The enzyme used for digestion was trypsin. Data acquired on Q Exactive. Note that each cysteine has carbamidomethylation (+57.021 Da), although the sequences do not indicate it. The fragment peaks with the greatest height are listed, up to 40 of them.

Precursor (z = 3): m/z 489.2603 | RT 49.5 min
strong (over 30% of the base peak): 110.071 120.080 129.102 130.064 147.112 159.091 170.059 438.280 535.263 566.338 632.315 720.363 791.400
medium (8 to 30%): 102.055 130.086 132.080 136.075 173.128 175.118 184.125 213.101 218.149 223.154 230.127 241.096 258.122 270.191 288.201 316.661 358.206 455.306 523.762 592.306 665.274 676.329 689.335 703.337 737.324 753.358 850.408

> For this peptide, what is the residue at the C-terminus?
Lysine (K)

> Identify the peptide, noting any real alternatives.
RLPAQFGGGHSPNK (secure)

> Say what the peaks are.
imm F 120.080; y1-18 129.102; b5 566.338; y1 147.112; b4 438.280; imm H 110.071; b3-18^2 175.118; y1-17 130.086; b2 270.191; y8 753.358; b3^2 184.125; y3 358.206
Likely co-fragmented peptide: KDYEEIGPSICR/3 at m/z 489.57, with y4 535.263; y5 632.315; b5 665.274; y6 689.335